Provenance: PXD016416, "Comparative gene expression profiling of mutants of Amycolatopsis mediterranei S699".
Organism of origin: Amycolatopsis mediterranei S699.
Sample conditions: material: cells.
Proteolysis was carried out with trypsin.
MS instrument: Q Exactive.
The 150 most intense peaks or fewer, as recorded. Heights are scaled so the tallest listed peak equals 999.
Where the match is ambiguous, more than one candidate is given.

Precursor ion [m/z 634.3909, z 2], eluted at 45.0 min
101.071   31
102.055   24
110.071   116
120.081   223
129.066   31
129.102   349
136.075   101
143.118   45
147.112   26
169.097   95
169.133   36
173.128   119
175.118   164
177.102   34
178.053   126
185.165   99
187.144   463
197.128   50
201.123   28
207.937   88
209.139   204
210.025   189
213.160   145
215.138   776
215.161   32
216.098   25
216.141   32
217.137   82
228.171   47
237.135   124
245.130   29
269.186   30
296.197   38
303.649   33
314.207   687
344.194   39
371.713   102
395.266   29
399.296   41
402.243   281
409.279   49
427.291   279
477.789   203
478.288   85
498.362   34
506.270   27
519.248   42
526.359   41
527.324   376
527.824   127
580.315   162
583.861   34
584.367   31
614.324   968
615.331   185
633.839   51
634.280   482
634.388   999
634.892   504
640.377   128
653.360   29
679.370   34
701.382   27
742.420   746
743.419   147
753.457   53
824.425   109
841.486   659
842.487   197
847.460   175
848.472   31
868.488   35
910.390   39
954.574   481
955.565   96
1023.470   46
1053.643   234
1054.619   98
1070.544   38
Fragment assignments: 175.118 -> y1 +R, 402.243 -> y4 +GVA, 614.324 -> y6 +PD, 742.420 -> y7 +K, 371.713 -> y7 2+, 841.486 -> y8 +V, 954.574 -> y9 +L, 477.789 -> y9 2+, 1053.643 -> y10 +V, 527.324 -> y10 2+, 583.861 -> y11 2+ +L, 215.138 -> b2 +TL, 314.207 -> b3 +V, 427.291 -> b4 +L, 526.359 -> b5 +V, 197.128 -> b2-H2O, 296.197 -> b3-H2O, 409.279 -> b4-H2O, 187.144 -> a2, 399.296 -> a4, 498.362 -> a5, 634.388 -> precursor 2+, 185.165 -> int(LV-CO), 213.160 -> int(LV), 228.171 -> int(VK), 216.141 -> b2 isotope, 478.288 -> y9 2+ isotope, 527.824 -> y10 2+ isotope, 584.367 -> y11 2+ isotope, 615.331 -> y6 isotope, 634.892 -> precursor 2+ isotope, 743.419 -> y7 isotope, 842.487 -> y8 isotope
First choice: TLVLVKPDGVAR (confidence 0.99)
Calculated mass: 1266.7660 Da
Bond coverage: 8 of 11
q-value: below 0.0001
Protein: Nucleoside diphosphate kinase (ndk, A0A9R0P2Y8)
Residues: 5-16
Species: Amycolatopsis mediterranei
Measured neutral mass: 1266.767 Da